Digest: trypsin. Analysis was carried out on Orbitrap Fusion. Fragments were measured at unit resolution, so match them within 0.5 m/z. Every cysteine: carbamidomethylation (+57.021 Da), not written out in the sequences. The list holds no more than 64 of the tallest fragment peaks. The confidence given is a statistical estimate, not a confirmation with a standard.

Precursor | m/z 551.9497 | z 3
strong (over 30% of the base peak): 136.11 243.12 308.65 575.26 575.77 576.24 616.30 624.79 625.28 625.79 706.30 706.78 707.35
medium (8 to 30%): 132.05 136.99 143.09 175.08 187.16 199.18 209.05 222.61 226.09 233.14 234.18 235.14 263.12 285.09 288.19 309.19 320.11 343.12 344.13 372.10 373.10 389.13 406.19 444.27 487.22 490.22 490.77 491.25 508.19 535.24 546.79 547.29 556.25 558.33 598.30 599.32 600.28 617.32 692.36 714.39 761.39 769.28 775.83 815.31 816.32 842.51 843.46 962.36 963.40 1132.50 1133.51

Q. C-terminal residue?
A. Arginine (R).

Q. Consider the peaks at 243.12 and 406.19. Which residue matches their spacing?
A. The observed gap, 163.07, agrees with the residue mass of tyrosine (Y), 163.06.

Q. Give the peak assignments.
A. 175.08 y1, 444.27 y3, 222.61 y3++, 616.30 y5, 308.65 y5++, 490.22 y8++, 546.79 y9++, 575.77 y10++, 624.79 y11++, 706.78 y12++, 243.12 b2, 406.19 b3, 598.30 y5-H2O, 714.39 y6-NH3, 226.09 b2-NH3, 389.13 b3-NH3, 487.22 b4-H2O, 136.11 Imm-Y, 617.32 y5 M+1

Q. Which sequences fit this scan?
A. NQYVGIFTDGDLRR (high, 99%)